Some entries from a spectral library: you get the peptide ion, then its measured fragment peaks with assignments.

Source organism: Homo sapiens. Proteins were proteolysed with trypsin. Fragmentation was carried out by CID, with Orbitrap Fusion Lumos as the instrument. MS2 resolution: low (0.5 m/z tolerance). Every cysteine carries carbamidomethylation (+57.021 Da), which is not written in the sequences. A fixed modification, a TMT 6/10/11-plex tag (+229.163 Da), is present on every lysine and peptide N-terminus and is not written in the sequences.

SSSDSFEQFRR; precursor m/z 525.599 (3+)
175.06 39 y1
294.93 31
303.81 92 y4^2 or b4^2
397.71 17
461.22 45 y3-NH3
476.49 40
477.40 15
485.39 999 y7^2 or b7^2
504.00 23
508.46 23
509.22 19
510.26 15
511.53 32
513.80 21
515.83 48
516.69 22
519.66 120 precursor-H2O^3
572.20 18
588.23 15
589.21 58 y4-NH3
590.22 18 y4-NH3 isotope
605.21 27
606.19 454 y4 or b4
607.18 83
629.87 21 y10^2
673.33 34
675.23 46 b5-H2O
686.92 26
693.22 97 b5
694.23 24 b5 isotope
700.57 150 b10^2
701.27 104
709.00 95
709.94 228
710.84 91
718.22 53 y5-NH3
719.18 18 y5-NH3 isotope
840.27 36 b6
969.23 37 b7
970.17 18 b7 isotope
How sure: 98%

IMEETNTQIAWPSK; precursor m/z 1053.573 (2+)
376.15 105 y1
560.21 999 y3
561.20 278 y3 isotope
603.16 82 b3
732.25 121 b4
746.27 375 y4
747.30 255
817.26 204 y5
818.26 170
858.10 87
930.51 140 y6
947.36 118 b6
974.33 175
986.31 238
999.69 79
1000.49 108
1022.01 238
1026.60 140
1027.41 156
1031.89 144
1032.76 138
1035.55 105
1037.19 96
1044.60 105 precursor-H2O^2
1159.40 105 b8-NH3 or y8
1176.37 163 b8
1177.32 96 b8 isotope
1289.41 237 b9
1290.41 292
1360.47 457 b10
1361.46 539
1375.69 81
1502.49 84
1503.62 122 y11
1504.59 96 y11 isotope
1518.54 95
1519.61 126
1546.60 448 b11
1547.56 487 b11 isotope
1548.38 134
How sure: 99%